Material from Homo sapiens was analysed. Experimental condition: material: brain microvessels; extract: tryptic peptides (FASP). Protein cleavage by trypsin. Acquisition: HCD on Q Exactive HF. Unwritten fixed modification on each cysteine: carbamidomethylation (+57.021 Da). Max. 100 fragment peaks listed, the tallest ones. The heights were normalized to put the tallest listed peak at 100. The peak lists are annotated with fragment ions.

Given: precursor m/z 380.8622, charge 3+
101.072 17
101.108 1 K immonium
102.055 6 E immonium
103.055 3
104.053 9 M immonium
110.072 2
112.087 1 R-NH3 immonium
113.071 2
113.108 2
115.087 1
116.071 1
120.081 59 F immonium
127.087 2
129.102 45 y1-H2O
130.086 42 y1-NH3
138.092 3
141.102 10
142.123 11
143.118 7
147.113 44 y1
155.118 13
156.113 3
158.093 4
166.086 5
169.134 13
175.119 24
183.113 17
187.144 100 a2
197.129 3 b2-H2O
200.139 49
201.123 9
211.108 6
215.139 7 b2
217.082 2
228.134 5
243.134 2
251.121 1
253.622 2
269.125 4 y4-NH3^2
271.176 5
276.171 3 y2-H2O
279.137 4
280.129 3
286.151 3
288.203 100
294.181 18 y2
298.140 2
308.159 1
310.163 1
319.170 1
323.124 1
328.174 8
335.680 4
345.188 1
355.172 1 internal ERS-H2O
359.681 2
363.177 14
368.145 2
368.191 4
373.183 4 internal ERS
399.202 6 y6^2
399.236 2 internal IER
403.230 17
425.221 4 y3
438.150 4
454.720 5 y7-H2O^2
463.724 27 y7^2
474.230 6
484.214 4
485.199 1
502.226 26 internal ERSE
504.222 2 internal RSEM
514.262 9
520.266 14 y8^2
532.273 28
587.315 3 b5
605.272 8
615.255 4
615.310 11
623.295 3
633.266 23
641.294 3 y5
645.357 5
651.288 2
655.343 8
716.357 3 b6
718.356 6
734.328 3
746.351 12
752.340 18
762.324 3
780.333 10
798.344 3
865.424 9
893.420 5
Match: TIERSEMFK, very high
Chemical formula: C49H81N13O16S
Precursor mass error: +0.2 ppm
Bonds covered: 8 of 8
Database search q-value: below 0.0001
Source protein: Collagen alpha-1(IV) chain (COL4A1, P02462)
Taxon: Homo sapiens
Observed mass: 1139.565 Da
Residues the ladder does not order: none